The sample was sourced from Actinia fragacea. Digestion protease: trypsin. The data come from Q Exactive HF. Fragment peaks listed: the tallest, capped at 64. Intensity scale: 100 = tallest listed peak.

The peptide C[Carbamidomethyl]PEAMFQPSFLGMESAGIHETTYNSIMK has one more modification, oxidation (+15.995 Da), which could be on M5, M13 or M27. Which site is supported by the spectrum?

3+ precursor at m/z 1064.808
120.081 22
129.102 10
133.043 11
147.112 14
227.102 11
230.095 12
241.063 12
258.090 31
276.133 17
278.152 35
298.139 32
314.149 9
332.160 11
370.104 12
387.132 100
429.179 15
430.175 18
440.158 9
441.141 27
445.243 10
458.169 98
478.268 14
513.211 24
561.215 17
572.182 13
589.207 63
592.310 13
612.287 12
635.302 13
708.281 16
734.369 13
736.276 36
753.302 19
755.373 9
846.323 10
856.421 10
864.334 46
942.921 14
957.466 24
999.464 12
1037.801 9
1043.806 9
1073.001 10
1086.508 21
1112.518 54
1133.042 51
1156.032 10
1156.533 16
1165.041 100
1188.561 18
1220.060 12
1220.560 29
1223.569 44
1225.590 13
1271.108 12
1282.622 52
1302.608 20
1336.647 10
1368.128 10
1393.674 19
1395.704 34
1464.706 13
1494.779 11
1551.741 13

Site assignment: M13 (C[Carbamidomethyl]PEAMFQPSFLGM[Oxidation]ESAGIHETTYNSIMK). Ion(s) b5+ at 589.207, b7+ at 864.334 and y21++ at 1165.041: match for M13, no match for M5. Supporting ion data: y2+ at 278.152, y8+ at 957.466 and y10+ at 1223.569. Fit: M13, not M27.

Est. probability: 99%
Assigned peaks: 120.08 is imm F | 129.10 is y1-H2O+ | 133.04 is a1+ | 147.11 is y1+ | 227.10 is int(PE) | 230.10 is a2+ | 258.09 is b2+ | 276.13 is int(FQ) | 278.15 is y2+ | 298.14 is int(PEA) | 314.15 is int(PSF-H2O) | 332.16 is int(PSF) | 387.13 is b3+ | 429.18 is int(PEAM) | 430.18 is a4+ | 440.16 is b4-H2O+ | 445.24 is int(PSFL) | 458.17 is b4+ | 478.27 is y4+ | 561.22 is a5+ | 589.21 is b5+ | 592.31 is y5+ | 612.29 is y10++ | 708.28 is a6+ | 736.28 is b6+ | 755.37 is y6+ | 846.32 is b7-H2O+ | 856.42 is y7+ | 864.33 is b7+ | 942.92 is y17++ | 957.47 is y8+ | 999.46 is y18++ | 1073.00 is y19++ | 1086.51 is y9+ | 1133.04 is y21-CH4SO++ | 1156.03 is y21-H2O++ | 1156.53 is y21-NH3++ | 1165.04 is y21++ | 1220.06 is y22-H2O++ | 1220.56 is y22-NH3++ | 1223.57 is y10+ | 1302.61 is y23++ | 1336.65 is y11+ | 1368.13 is y24++ | 1393.67 is y12+ | 1464.71 is y13+ | 1551.74 is y14+